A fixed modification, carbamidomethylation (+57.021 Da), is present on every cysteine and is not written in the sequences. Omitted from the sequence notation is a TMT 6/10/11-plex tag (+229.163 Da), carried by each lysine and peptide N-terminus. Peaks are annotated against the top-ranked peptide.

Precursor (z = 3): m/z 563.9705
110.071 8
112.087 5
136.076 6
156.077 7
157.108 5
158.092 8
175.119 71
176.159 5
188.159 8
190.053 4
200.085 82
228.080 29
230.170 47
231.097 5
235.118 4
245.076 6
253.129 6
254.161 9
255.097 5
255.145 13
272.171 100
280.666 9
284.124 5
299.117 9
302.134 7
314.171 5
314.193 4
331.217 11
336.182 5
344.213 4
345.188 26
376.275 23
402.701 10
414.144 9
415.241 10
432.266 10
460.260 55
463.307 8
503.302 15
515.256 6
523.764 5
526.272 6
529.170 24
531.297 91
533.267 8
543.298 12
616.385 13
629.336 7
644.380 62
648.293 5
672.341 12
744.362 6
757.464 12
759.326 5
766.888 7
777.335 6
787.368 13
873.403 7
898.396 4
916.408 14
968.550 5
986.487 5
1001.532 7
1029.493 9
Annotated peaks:
  175.119 y1
  432.266 y3
  280.666 y4^2
  345.188 y5^2
  402.701 y6^2
  523.764 y8^2
  331.217 b1
  460.260 b2
  531.297 b3
  644.380 b4
  757.464 b5
  1001.532 b7
  157.108 y1-H2O
  158.092 y1-NH3
  314.193 y2-NH3
  415.241 y3-NH3
  543.298 y4-NH3
  672.341 y5-NH3
  336.182 y5-H2O^2
  787.368 y6-NH3
  916.408 y7-NH3
  1029.493 y8-NH3
  515.256 y8-NH3^2
  503.302 a3
  616.385 a4
  245.076 int. ED
  314.171 int. EAL
  112.087 imm(R-NH3)
  230.170 intact tag
Proposed peptides:
  TEALLEDEQTRR [very high, 99%]
Mods: only the fixed ones
Chemical formula: C67[13C]4H121N20[15N]O26
Theoretical neutral mass: 1688.8896 Da
Intensity explained: 55%
Backbone bonds with an ion: 10 of 11
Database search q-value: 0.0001
Species: Sus scrofa
Order taken from the database: T10-R11

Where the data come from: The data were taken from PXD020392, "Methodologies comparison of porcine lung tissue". The sample analysed here came from Sus scrofa domesticus. Lung proteins extracted by boiling in SDS/NP-40 lysis buffer, BCA and in-gel quantitation, TMT 11-plex labelling, peptide fractionation, Orbitrap LC-MS with MS2, SPS-MS3 or RTS-MS3 acquisition. Recorded for this sample: material: lung tissue; tmt mix: control and hydrogen sulfide inhalation lung samples; fraction: fraction 4. The protease used was trypsin. MS/MS on Orbitrap Fusion Lumos, fragmentation by HCD.